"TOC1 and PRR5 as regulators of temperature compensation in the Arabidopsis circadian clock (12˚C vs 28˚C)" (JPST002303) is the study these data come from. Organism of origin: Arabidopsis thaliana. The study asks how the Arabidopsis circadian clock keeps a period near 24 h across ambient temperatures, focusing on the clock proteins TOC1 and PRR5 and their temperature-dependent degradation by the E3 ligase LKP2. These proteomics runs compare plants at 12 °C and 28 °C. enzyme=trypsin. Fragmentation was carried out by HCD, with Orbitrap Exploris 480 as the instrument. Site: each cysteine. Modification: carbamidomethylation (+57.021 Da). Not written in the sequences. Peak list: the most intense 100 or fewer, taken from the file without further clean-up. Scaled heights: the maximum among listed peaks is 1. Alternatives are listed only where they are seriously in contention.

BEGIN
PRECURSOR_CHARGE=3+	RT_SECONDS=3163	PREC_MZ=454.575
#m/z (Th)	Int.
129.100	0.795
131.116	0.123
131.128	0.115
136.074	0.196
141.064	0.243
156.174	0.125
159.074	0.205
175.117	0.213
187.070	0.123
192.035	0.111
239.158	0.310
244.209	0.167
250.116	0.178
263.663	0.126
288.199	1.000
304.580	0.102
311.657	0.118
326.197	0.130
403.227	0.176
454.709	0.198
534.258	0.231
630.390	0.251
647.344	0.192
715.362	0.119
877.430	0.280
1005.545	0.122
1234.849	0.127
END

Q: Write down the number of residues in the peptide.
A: A total of 12 residues.

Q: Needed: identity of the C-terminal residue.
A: Arginine, written R.

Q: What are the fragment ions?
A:
- 175.117: y1+ +R
- 288.199: y2+ +L
- 403.227: y3+ +D
- 534.258: y4+ +M
- 647.344: y5+ +L
- 877.430: y7+ +TE
- 1005.545: y8+ +K
- 187.070: b2+ +AD
- 715.362: b7+
- 159.074: a2+

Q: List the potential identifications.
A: ADGIKTELMDLR (almost certain)

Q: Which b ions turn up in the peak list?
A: b2 and b7.

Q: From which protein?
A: Proteasome subunit beta type-1 (PBF1, P42742), residues 210 to 221.